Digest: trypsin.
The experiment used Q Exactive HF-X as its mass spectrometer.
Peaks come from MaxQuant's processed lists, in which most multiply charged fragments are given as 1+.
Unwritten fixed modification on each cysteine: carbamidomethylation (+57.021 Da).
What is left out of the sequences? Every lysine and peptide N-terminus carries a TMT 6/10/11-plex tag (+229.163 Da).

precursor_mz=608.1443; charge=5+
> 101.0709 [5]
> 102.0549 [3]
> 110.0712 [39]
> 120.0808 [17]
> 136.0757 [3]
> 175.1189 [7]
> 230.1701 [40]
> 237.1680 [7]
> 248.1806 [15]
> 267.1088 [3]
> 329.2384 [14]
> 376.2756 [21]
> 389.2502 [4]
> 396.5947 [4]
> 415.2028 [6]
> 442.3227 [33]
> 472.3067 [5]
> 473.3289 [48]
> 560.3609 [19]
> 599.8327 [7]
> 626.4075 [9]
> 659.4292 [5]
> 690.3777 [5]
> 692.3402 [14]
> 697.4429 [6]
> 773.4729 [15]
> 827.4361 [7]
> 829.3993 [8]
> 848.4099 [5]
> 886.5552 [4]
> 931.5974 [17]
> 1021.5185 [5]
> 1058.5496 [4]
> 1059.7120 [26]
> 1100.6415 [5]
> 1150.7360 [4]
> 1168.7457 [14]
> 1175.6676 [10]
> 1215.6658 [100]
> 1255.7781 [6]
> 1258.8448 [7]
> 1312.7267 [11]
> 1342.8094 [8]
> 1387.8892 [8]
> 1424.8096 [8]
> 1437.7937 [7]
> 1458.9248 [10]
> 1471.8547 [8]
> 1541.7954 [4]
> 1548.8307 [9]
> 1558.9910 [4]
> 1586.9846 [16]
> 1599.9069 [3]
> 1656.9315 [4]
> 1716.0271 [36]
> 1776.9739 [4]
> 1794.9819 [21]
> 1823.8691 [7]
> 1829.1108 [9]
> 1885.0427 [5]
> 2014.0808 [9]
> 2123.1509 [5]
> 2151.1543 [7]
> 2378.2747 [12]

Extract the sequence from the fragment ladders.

With m/z 608.1443 and charge 5+, the precursor has a neutral mass of 3035.685 Da.

Starting from water plus a proton (19.018), the y series reads from the C-terminus:
y1 376.2756: +357.2578 = K(+229.16)
y2 473.3289: +97.0533 = P
y3 560.3609: +87.0320 = S
y4 659.4292: +99.0683 = V
y5 773.4729: +114.0437 = N
y6 886.5552: +113.0823 = L/I
y? 1437.7937: +551.2385 = an unassigned stretch
How far from the last y ion to MH+? 1598.90 = an unassigned stretch

The b ladder begins at 1.007 (a proton) and is read from the N-terminus:
b1 329.2384: +328.2311 = V with the terminal +229.16
b2 442.3227: +113.0843 = L/I
b4 626.4075: +184.0848 = possibly P + S
b5 697.4429: +71.0354 = A
b7 1168.7457: +471.3028 = possibly K(+229.16) + N
b8 1255.7781: +87.0324 = S
b9 1342.8094: +87.0313 = S
b10 1471.8547: +129.0453 = E
b11 1599.9069: +128.0522 = Q
b12 1656.9315: +57.0246 = G
b14 1885.0427: +228.1112 = possibly D + L/I, or E + V, or M + P
b15 2014.0808: +129.0381 = E
b16 2151.1543: +137.0735 = H
b18 2378.2747: +227.1204 = possibly A + R, or L/I + N, or Q + V

These steps get as far as VL(184.0848 Da)A(471.3028 Da)SSEQG(228.1112 Da)EHLNVSPK, leaving the gaps open. I and L are not distinguished.

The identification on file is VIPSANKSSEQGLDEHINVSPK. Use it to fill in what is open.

184.0848 = PS (calculated 184.085)
471.3028 = NK(tmt) (calculated 471.301)
228.1112 = LD (calculated 228.111)
Peptide mass: 3035.686 Da (calculated).

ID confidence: 99%
Ions assigned:
ion	m/z
Imm-Q	101.0709
Imm-E	102.0549
Imm-H	110.0712
whole tag	230.1701
y2++	237.1680
b1+	329.2384
y1+	376.2756
b2+	442.3227
y2+	473.3289
y3+	560.3609
b4+	626.4075
y4+	659.4292
b5+	697.4429
y5+	773.4729
y6+	886.5552
b7-H2O+	1150.7360
b7+	1168.7457
b8+	1255.7781
b9+	1342.8094
y11+	1437.7937
b10+	1471.8547
y12-NH3+	1548.8307
b11+	1599.9069
b12+	1656.9315
b14+	1885.0427
b15+	2014.0808
a16+	2123.1509
b16+	2151.1543
b18+	2378.2747